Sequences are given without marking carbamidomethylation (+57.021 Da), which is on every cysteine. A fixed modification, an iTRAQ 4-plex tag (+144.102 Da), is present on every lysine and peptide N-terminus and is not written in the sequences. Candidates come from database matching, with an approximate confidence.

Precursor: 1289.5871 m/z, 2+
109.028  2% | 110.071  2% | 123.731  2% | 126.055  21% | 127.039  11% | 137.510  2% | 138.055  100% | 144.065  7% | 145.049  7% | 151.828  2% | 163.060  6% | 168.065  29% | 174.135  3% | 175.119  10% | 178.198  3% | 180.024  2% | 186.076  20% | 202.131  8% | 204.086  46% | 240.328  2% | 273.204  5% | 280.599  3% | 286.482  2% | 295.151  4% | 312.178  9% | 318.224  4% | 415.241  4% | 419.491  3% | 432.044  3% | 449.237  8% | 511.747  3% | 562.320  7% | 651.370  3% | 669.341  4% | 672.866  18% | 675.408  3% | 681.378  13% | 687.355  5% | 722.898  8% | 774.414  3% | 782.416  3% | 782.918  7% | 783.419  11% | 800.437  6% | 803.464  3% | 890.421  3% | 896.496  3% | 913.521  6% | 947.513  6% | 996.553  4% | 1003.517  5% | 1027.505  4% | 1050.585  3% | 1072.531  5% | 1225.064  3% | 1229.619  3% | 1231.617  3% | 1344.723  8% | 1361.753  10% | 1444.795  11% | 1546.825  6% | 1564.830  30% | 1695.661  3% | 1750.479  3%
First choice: GVN[Glycan:HexNAc2Hex5]GSQLLHHR
Estimated probability: 0.90
Modified residues: an N-glycan of composition HexNAc2Hex5 on N3
Elemental formula: C101[13C]3H172N23[15N]O51
Calculated monoisotopic mass: 2577.1674 Da
Precursor mass error: -3.0 ppm
Cleavages seen: 8 of 10
Observed mass: 2577.160 Da
Fragment ions:
138.055 oxonium HexNAc fragment
204.086 oxonium HexNAc
1564.830 Y1
168.065 oxonium HexNAc-2H2O
186.076 oxonium HexNAc-H2O
681.378 Y0++
783.419 b_7-NH3
175.119 y_1
1361.753 Y0
312.178 y_2
202.131 b_1
449.237 y_3
144.065 oxonium HexNAc fragment
782.918 Y1++
562.320 y_4
913.521 b_8
947.513 y_8
800.437 b_7
687.355 b_6
273.204 a_2
415.241 b_3
295.151 y_2-NH3
669.341 b_6-H2O
1050.585 b_9
803.464 y_6
896.496 b_8-NH3
174.135 a_1
675.408 y_5
110.071 imm H

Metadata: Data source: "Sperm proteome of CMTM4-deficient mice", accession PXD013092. Species of origin: Mus musculus. Sample conditions: material: sperm; itraq mix: Cmtm4 knockout and wild type. Digest: trypsin. Acquisition instrument: Q Exactive.